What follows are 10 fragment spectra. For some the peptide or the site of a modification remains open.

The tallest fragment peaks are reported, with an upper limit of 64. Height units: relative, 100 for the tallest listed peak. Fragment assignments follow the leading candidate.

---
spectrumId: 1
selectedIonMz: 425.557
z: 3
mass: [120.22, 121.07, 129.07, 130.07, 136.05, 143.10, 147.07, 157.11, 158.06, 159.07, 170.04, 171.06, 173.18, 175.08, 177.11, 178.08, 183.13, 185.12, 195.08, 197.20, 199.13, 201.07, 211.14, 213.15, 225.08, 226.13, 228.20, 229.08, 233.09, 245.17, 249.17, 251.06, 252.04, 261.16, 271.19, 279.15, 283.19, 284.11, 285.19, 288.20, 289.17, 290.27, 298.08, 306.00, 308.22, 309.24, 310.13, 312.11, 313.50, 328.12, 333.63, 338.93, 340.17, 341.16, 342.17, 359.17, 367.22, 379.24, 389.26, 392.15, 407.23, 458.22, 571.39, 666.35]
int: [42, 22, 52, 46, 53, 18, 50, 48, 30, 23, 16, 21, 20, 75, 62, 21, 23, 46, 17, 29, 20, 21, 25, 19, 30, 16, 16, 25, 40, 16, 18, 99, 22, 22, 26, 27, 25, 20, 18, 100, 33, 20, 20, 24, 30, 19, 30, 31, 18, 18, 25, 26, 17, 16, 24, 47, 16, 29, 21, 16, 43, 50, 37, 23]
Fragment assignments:
* 175.08 = y1 +R
* 288.20 = y2 +I
* 458.22 = y4 +GI
* 298.08 = y5++ +H
* 666.35 = y6 +A
* 333.63 = y6++
* 229.08 = b2 +MP
* 342.17 = b3 +I
* 157.11 = y1-H2O
* 201.07 = a2 or y3++
Candidate sequences:
1. MPIS[Phospho]VAHGIIR picked at isotope +1, almost certain, 99%
Theoretical neutral mass: 1272.6414 Da
Backbone bonds with an ion: 7 of 10

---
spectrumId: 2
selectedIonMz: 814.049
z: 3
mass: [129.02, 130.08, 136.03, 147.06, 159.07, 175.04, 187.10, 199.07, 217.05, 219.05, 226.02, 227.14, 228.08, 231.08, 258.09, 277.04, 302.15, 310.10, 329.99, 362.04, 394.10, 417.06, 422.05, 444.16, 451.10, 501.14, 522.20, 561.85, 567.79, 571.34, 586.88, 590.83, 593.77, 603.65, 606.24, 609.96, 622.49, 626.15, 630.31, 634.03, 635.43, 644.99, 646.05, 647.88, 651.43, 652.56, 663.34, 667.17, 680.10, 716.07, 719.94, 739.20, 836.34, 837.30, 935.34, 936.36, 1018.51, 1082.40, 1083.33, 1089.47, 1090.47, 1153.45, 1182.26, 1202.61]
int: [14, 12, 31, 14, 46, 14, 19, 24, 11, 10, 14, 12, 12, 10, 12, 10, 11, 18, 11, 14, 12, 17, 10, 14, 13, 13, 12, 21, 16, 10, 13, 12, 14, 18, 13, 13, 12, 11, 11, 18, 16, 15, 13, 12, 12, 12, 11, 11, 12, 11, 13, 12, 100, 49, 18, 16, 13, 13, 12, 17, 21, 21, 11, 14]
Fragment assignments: nothing assigned
Candidate sequences: no confident match

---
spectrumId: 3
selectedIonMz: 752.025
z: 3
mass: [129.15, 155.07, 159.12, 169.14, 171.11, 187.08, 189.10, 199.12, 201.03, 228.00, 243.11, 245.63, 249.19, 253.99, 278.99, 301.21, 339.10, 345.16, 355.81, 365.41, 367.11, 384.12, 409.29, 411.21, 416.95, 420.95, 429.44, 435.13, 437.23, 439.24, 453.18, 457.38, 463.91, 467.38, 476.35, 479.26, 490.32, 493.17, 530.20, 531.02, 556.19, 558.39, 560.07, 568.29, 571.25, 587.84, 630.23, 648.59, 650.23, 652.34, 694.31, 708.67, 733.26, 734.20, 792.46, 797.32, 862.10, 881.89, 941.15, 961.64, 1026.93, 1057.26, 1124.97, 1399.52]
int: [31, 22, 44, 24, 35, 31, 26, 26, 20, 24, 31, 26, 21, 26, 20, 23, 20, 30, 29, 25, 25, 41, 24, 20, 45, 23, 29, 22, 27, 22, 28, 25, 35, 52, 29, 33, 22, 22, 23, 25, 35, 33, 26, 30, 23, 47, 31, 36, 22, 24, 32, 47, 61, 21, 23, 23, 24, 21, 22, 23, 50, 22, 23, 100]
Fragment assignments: nothing assigned
Candidate sequences: unknown

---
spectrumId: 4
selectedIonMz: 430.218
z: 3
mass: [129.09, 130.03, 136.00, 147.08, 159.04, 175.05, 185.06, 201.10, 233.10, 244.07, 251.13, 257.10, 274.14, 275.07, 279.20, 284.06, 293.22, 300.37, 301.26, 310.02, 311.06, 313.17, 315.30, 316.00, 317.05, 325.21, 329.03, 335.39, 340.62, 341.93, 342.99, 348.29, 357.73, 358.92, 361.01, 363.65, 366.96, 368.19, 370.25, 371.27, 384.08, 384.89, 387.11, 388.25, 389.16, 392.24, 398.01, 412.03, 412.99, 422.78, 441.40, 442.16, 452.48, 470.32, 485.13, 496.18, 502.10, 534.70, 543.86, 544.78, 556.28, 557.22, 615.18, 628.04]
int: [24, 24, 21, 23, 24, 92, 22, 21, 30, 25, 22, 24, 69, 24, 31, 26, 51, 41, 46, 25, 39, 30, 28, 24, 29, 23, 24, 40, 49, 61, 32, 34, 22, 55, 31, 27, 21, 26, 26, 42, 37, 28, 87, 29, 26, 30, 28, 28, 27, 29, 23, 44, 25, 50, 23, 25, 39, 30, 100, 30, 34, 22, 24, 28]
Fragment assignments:
* 175.05 = y1 +R
* 274.14 = y2 +V
* 387.11 = y3 +L
* 363.65 = y6++ +AST[Phospho]
* 329.03 = b3 +TAR
* 361.01 = b7++
* 470.32 = y4-H3PO4
* 301.26 = a3
* 388.25 = y3 isotope
Candidate sequences:
1. TARSFAST[Phospho]LVR, less likely, 35%
2. TARSFAS[Phospho]TLVR, less likely, 30%
3. T[Phospho]ARSFASTLVR, less likely, 20%
4. TARS[Phospho]FASTLVR, less likely, 15%
The fragments leave the site open.

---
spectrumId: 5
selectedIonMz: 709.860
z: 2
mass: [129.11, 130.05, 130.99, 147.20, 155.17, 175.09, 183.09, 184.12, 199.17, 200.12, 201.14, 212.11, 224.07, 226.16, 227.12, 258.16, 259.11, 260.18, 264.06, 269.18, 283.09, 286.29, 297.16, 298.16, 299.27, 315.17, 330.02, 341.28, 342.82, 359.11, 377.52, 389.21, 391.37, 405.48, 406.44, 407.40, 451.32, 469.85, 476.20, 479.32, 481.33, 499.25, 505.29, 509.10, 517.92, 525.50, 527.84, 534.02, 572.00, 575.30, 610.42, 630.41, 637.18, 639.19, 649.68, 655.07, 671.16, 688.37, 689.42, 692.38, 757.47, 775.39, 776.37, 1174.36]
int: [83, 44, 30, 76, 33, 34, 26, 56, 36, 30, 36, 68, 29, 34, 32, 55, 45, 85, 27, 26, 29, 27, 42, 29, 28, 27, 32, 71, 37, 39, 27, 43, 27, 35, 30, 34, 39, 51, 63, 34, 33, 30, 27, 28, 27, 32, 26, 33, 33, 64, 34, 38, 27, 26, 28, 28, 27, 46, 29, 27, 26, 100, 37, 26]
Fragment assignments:
* 147.20 = y1 +K
* 476.20 = b4
* 575.30 = b5 +V
* 688.37 = b6 +L
* 129.11 = y1-H2O
* 224.07 = b2-H2O
* 757.47 = b7-H3PO4
Candidate sequences:
1. KLPHVLS[Phospho]TGMQK, about even, 50%
2. KLPHVLST[Phospho]GMQK, about even, 45%
The fragments leave the site open.

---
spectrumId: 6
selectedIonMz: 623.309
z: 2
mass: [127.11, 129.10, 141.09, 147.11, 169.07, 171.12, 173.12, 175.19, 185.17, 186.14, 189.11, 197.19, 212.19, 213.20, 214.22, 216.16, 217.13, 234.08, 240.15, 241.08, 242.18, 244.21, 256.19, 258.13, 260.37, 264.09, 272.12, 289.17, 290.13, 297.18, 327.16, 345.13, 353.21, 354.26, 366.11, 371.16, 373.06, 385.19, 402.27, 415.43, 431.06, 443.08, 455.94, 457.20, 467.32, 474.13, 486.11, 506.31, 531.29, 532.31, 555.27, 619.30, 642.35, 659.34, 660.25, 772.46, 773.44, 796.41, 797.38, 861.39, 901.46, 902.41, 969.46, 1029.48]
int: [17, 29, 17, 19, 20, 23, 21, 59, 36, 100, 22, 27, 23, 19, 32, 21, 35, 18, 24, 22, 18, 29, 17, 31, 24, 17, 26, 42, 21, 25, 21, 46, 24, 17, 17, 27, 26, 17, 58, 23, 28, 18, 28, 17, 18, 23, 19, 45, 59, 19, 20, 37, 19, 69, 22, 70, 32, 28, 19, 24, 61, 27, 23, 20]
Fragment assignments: nothing assigned
Candidate sequences: no peptide assigned

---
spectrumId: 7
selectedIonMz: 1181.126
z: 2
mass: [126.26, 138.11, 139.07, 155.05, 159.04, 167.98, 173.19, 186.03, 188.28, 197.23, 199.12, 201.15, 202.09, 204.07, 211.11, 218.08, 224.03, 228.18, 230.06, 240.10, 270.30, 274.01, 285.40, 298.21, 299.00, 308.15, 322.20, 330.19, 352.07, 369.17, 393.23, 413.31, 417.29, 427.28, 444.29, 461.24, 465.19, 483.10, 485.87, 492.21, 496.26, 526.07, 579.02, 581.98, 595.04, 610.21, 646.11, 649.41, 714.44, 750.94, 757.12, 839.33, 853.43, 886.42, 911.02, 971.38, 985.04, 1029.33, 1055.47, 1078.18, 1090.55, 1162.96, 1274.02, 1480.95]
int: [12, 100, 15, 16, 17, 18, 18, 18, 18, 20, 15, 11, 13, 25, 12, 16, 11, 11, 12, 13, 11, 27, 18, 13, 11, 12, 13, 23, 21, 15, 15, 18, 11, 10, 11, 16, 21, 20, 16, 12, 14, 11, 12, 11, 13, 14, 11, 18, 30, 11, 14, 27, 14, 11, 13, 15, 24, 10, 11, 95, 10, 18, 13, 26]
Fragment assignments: nothing assigned
Candidate sequences: none found

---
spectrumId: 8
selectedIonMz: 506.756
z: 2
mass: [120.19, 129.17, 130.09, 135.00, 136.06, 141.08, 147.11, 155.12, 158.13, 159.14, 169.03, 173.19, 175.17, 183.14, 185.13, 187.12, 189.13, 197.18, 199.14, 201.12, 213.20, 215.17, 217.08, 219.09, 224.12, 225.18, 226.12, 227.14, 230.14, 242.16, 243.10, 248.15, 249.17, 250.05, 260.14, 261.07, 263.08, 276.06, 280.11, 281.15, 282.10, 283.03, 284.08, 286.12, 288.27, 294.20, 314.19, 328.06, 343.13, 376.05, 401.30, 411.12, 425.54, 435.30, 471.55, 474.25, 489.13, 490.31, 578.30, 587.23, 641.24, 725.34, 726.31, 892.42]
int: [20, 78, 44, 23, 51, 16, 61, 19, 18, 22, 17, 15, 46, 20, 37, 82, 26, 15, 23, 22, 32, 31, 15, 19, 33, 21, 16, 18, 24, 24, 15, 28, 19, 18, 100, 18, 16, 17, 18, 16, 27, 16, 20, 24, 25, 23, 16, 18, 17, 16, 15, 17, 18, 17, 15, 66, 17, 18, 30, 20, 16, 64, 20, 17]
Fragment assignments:
* 147.11 = y1 +K
* 260.14 = y2 +L
* 215.17 = b2 +DV
* 328.06 = b3 +L
* 129.17 = y1-H2O
* 242.16 = y2-H2O
* 490.31 = y4-H3PO4
* 587.23 = y5-H3PO4
* 197.18 = b2-H2O
* 187.12 = a2
* 343.13 = y3-H3PO4 or y5++
* 120.19 = imm. F
Candidate sequences:
1. DVLPFT[Phospho]LK, almost certain, 98%
Theoretical neutral mass: 1011.5042 Da
Backbone bonds with an ion: 4 of 7

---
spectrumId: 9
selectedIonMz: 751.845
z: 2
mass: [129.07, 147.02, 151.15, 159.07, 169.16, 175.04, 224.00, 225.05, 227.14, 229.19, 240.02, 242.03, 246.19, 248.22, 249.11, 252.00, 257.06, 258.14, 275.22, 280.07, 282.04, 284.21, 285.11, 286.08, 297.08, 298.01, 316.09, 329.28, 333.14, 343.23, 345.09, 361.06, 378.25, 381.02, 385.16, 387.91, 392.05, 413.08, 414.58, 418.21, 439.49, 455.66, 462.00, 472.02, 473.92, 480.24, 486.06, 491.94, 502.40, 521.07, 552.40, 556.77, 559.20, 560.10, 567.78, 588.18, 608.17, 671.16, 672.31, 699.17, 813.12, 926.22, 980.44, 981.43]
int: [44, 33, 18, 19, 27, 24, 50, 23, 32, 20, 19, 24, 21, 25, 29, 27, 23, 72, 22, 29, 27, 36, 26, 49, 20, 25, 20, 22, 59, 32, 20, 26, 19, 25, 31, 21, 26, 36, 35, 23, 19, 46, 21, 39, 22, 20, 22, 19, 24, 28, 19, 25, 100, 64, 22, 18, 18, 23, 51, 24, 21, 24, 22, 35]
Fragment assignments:
* 147.02 = y1 +K
* 246.19 = y2 +V
* 361.06 = y3 +D
* 472.02 = y8++
* 242.03 = b2 +QI
* 345.09 = b3 +C
* 559.20 = b5 +DV
* 672.31 = b6 +L
* 129.07 = y1-H2O
* 224.00 = b2-H2O
Candidate sequences:
1. QICDVLGMS[Phospho]IDVK picked at isotope +2, highly likely, 95%
Theoretical neutral mass: 1499.6765 Da
Backbone bonds with an ion: 7 of 12

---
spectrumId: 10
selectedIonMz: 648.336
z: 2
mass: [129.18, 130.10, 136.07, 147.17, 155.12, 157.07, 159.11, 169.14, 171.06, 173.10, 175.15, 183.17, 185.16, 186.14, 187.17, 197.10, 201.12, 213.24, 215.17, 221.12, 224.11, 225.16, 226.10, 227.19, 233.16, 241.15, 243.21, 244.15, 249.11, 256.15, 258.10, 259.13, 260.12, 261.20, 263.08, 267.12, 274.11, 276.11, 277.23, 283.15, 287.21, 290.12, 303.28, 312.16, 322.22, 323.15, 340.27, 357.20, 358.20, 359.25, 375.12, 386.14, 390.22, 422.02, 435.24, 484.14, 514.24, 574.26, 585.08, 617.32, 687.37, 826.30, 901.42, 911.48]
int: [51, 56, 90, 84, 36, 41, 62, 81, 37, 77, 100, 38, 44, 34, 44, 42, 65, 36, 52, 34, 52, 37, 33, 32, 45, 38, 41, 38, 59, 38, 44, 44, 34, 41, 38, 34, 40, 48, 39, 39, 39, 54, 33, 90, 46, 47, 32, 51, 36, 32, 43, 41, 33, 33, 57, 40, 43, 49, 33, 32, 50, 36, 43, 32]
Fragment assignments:
* 147.17 = y1 +K
* 276.11 = y2 +E
* 375.12 = y3 +V
* 574.26 = y5 +AK
* 687.37 = y6 +L
* 171.06 = b1 +[Acetyl]-K
Candidate sequences:
1. [Acetyl]-KEQT[Phospho]LAKVEK, almost certain, 99%
Theoretical neutral mass: 1294.6534 Da
Backbone bonds with an ion: 6 of 9

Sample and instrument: The sample originates from Mus musculus. The mass spectrometer used for acquisition was Orbitrap Fusion Lumos. The fragment scans are low resolution (about ±0.5 m/z).